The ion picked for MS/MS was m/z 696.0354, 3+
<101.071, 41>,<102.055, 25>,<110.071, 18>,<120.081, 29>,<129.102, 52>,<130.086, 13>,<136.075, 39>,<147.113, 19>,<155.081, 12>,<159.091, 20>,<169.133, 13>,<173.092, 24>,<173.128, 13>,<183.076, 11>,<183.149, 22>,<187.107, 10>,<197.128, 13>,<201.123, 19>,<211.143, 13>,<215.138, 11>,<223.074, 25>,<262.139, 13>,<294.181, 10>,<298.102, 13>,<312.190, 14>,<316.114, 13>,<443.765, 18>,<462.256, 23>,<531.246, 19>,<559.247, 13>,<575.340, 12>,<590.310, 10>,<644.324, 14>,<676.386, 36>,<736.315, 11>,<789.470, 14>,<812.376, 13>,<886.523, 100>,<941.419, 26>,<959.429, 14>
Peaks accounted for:
147.113 y1
262.139 y2
462.256 y4
575.340 y5
676.386 y6
789.470 y7
886.523 y8
443.765 y8^2
316.114 b3
644.324 b6
959.429 b9
129.102 y1-18
130.086 y1-17
183.076 b2-18
298.102 b3-18
812.376 b8-18
941.419 b9-18
102.055 a1
173.092 a2
173.128 internal-LS-28
183.149 internal-PL-28
197.128 internal-LT-18
201.123 internal-LS
211.143 internal-PL
215.138 internal-LT
294.181 internal-PLT-18
312.190 internal-PLT
101.071 imm Q
Proposed peptide: EADLSKGEELQPLTLSLDK (prob. 0.99)
Formula: C90H152N22O34 | Monoisotopic mass: 2085.0841 Da | Precursor mass error: +0.1 ppm | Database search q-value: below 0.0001 | Residues whose order the peaks leave open: E1-D3, L4-K6, G7-E9, L10-Q11, S16-L17

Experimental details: Species sampled: Drosophila melanogaster. Proteins were subjected to digestion with trypsin. Mass spectrometer: Q Exactive. Fragmentation method: HCD.